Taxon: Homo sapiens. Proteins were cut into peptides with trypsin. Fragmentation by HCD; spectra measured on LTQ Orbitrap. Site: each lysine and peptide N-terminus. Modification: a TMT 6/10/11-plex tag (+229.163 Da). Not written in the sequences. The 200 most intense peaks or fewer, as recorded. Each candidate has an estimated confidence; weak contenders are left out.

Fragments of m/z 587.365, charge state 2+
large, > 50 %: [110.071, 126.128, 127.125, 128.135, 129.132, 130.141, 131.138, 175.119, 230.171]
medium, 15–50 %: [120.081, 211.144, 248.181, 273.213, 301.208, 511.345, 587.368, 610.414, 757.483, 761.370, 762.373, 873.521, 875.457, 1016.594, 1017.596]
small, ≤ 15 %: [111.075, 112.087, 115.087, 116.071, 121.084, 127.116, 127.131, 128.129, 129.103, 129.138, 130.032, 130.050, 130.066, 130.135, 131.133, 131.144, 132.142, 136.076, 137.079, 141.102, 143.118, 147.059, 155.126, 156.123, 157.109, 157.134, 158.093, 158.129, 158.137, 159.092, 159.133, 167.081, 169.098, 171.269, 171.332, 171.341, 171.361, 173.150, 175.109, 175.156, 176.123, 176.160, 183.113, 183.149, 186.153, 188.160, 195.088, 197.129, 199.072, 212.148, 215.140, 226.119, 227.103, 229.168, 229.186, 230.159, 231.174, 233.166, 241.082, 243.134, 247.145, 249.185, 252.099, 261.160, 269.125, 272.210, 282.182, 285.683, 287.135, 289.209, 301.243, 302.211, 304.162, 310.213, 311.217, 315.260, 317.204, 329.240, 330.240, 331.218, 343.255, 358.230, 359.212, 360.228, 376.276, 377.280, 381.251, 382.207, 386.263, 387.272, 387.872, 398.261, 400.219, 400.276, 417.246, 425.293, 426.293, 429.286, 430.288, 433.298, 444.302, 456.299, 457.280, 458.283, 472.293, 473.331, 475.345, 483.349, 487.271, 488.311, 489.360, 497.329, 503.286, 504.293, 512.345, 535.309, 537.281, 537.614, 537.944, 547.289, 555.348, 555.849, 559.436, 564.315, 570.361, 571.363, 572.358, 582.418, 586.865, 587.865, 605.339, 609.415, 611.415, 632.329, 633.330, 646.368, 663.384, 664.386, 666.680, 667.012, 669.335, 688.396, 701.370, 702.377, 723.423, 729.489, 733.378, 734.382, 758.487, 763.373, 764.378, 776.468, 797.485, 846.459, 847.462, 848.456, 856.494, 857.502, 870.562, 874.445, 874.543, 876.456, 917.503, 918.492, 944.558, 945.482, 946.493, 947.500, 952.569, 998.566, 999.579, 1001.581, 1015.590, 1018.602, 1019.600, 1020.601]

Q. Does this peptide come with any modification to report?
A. No, there is none to report.

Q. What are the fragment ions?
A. imm R-NH3 (112.087), imm F (120.081), imm F isotope (121.084), tag reporter (126.128), tag reporter (127.125), tag reporter (127.131), tag reporter (128.129), tag reporter (128.135), tag reporter (129.132), tag reporter (129.138), tag reporter (130.135), tag reporter (130.141), tag reporter (131.133), tag reporter (131.138), tag reporter (131.144), tag reporter isotope (132.142), y1-H2O+ (157.109), y1-NH3+ (158.093), y1+ (175.119), y1+ isotope (176.123), cleaved tag (230.171), cleaved tag isotope (231.174), a1+ (273.213), y2-NH3+ (287.135), b1+ (301.208), b1+ isotope (302.211), y2+ (304.162), int. PIV (310.213), int. PIV isotope (311.217), int. IVF (360.228), b2+ (398.261), y3-NH3+ (400.219), y3+ (417.246), int. PIVF (457.280), int. PIVF isotope (458.283), a3+ (483.349), b3+ (511.345), b3+ isotope (512.345), y4-NH3+ (547.289), y4+ (564.315), a4+ (582.418), p++ (587.368), p++ isotope (587.865), b4+ (610.414), b4+ isotope (611.415), y5+ (663.384), y5+ isotope (664.386), a5+ (729.489), b5+ (757.483), b5+ isotope (758.487), y6+ (776.468), y7-NH3+ (856.494), y7-NH3+ isotope (857.502), b6+ (870.562), y7+ (873.521)

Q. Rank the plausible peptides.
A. APIVFIER
ID confidence: 99%
Lower-ranked matches: n/a

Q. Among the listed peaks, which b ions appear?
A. b1, b2, b3, b4, b5 and b6.

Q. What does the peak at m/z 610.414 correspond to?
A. The signal at m/z 610.414 is annotated b4+: the first 4 residues (APIV), charge 1+.